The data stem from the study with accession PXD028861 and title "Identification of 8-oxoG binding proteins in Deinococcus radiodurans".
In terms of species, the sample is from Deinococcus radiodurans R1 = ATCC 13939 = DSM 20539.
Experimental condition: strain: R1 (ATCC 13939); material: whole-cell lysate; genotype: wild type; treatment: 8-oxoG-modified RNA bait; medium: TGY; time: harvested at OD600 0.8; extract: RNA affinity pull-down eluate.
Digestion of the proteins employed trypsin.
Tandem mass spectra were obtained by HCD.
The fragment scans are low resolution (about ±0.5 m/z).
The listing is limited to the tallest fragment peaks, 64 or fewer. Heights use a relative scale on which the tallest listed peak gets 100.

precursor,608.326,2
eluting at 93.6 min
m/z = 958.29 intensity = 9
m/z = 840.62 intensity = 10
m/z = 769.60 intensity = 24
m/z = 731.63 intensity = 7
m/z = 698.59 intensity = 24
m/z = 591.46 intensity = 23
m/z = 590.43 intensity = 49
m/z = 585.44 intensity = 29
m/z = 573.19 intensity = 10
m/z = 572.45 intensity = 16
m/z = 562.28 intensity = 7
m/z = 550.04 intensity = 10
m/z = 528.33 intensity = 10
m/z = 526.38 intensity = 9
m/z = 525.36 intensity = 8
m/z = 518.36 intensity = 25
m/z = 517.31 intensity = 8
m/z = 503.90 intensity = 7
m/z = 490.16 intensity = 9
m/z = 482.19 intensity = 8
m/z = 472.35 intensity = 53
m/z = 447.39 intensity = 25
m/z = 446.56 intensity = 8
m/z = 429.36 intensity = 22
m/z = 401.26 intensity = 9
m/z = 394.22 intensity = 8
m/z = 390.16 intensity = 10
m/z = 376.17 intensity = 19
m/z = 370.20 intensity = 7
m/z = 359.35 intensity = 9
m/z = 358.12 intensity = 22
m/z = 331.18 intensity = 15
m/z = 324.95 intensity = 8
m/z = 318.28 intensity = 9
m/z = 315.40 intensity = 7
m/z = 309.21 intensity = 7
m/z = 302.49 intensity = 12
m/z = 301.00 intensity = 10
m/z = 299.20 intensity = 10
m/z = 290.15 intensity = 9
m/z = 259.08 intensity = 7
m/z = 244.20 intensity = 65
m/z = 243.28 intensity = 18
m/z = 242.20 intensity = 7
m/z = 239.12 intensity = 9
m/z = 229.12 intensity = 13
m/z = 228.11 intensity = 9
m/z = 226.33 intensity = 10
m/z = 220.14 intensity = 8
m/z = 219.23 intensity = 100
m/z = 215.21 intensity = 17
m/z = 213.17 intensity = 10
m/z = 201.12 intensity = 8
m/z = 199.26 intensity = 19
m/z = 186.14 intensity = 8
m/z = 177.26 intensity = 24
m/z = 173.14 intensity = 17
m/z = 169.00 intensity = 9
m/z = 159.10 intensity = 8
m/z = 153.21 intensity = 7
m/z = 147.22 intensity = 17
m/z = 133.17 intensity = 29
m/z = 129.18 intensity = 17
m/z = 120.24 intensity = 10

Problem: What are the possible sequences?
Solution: (pyro)-QYTAAIIPMPK, probability 0.99

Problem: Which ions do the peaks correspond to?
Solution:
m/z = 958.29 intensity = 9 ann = unknown
m/z = 840.62 intensity = 10 ann = y8
m/z = 769.60 intensity = 24 ann = y7
m/z = 731.63 intensity = 7 ann = unknown
m/z = 698.59 intensity = 24 ann = y6
m/z = 591.46 intensity = 23 ann = unknown
m/z = 590.43 intensity = 49 ann = unknown
m/z = 585.44 intensity = 29 ann = y5
m/z = 573.19 intensity = 10 ann = unknown
m/z = 572.45 intensity = 16 ann = unknown
m/z = 562.28 intensity = 7 ann = unknown
m/z = 550.04 intensity = 10 ann = unknown
m/z = 528.33 intensity = 10 ann = unknown
m/z = 526.38 intensity = 9 ann = unknown
m/z = 525.36 intensity = 8 ann = unknown
m/z = 518.36 intensity = 25 ann = b5
m/z = 517.31 intensity = 8 ann = unknown
m/z = 503.90 intensity = 7 ann = unknown
m/z = 490.16 intensity = 9 ann = unknown
m/z = 482.19 intensity = 8 ann = unknown
m/z = 472.35 intensity = 53 ann = y4
m/z = 447.39 intensity = 25 ann = b4
m/z = 446.56 intensity = 8 ann = unknown
m/z = 429.36 intensity = 22 ann = b4-18
m/z = 401.26 intensity = 9 ann = unknown
m/z = 394.22 intensity = 8 ann = unknown
m/z = 390.16 intensity = 10 ann = unknown
m/z = 376.17 intensity = 19 ann = b3
m/z = 370.20 intensity = 7 ann = unknown
m/z = 359.35 intensity = 9 ann = unknown
m/z = 358.12 intensity = 22 ann = unknown
m/z = 331.18 intensity = 15 ann = unknown
m/z = 324.95 intensity = 8 ann = unknown
m/z = 318.28 intensity = 9 ann = unknown
m/z = 315.40 intensity = 7 ann = unknown
m/z = 309.21 intensity = 7 ann = unknown
m/z = 302.49 intensity = 12 ann = unknown
m/z = 301.00 intensity = 10 ann = unknown
m/z = 299.20 intensity = 10 ann = unknown
m/z = 290.15 intensity = 9 ann = unknown
m/z = 259.08 intensity = 7 ann = unknown
m/z = 244.20 intensity = 65 ann = y2
m/z = 243.28 intensity = 18 ann = unknown
m/z = 242.20 intensity = 7 ann = unknown
m/z = 239.12 intensity = 9 ann = unknown
m/z = 229.12 intensity = 13 ann = unknown
m/z = 228.11 intensity = 9 ann = unknown
m/z = 226.33 intensity = 10 ann = y2-18
m/z = 220.14 intensity = 8 ann = unknown
m/z = 219.23 intensity = 100 ann = unknown
m/z = 215.21 intensity = 17 ann = unknown
m/z = 213.17 intensity = 10 ann = unknown
m/z = 201.12 intensity = 8 ann = unknown
m/z = 199.26 intensity = 19 ann = unknown
m/z = 186.14 intensity = 8 ann = unknown
m/z = 177.26 intensity = 24 ann = unknown
m/z = 173.14 intensity = 17 ann = unknown
m/z = 169.00 intensity = 9 ann = unknown
m/z = 159.10 intensity = 8 ann = unknown
m/z = 153.21 intensity = 7 ann = unknown
m/z = 147.22 intensity = 17 ann = y1
m/z = 133.17 intensity = 29 ann = unknown
m/z = 129.18 intensity = 17 ann = y1-18
m/z = 120.24 intensity = 10 ann = unknown

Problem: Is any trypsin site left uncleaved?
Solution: Zero.

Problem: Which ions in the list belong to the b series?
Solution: b3, b4 and b5.